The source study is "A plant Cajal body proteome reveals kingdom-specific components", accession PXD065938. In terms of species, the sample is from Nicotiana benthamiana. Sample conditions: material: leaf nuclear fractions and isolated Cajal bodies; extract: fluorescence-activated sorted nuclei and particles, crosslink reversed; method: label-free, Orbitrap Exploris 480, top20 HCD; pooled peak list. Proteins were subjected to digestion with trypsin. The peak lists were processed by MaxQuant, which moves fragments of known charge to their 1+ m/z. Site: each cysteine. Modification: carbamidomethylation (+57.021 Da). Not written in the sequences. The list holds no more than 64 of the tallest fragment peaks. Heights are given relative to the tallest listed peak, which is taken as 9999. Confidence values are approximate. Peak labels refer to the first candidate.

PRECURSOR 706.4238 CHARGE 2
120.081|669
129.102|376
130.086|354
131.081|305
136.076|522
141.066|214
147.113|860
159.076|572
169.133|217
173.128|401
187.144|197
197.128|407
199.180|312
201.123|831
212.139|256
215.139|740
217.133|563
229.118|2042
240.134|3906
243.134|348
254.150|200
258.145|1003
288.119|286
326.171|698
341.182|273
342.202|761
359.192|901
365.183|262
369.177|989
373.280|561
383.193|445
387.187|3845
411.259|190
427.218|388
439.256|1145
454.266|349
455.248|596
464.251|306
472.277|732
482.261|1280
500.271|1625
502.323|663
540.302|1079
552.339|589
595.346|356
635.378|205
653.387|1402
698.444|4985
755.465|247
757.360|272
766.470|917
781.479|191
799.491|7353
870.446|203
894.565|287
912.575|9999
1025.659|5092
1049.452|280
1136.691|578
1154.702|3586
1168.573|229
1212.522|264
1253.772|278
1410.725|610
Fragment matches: y1 = 147.113, y3 = 373.280, y4 = 502.323, y6 = 698.444, y7 = 799.491, y8 = 912.575, y9 = 1025.659, y10 = 1154.702, y11 = 1253.772, b2 = 159.076, b3 = 258.145, b4 = 387.187, b5 = 500.271, y1-H2O = 129.102, y1-NH3 = 130.086, y7-H2O = 781.479, y8-H2O = 894.565, y10-H2O = 1136.691, b2-H2O = 141.066, b3-H2O = 240.134, b4-H2O = 369.177, b5-H2O = 482.261, b6-H2O = 595.346, a2 = 131.081, a4 = 359.192, a5 = 472.277, int(PV-CO) = 169.133, int(TV-CO) = 173.128, int(IT-CO) = 187.144, int(PV) = 197.128, int(TV) = 201.123, int(IT) = 215.139, int(VE) = 229.118, int(EI) = 243.134, int(PVE) = 326.171, int(VEI) = 342.202, int(ITPV) = 411.259, int(TPVE) = 427.218, int(PVEL) = 439.256, int(PVELI) = 552.339
Best candidate: GTVEIITPVELIK, confident
Chemical formula: C65H114N14O20 | Calculated monoisotopic mass: 1410.8334 Da | Share of listed intensity explained: 85% | Backbone bonds with an ion: 9 of 12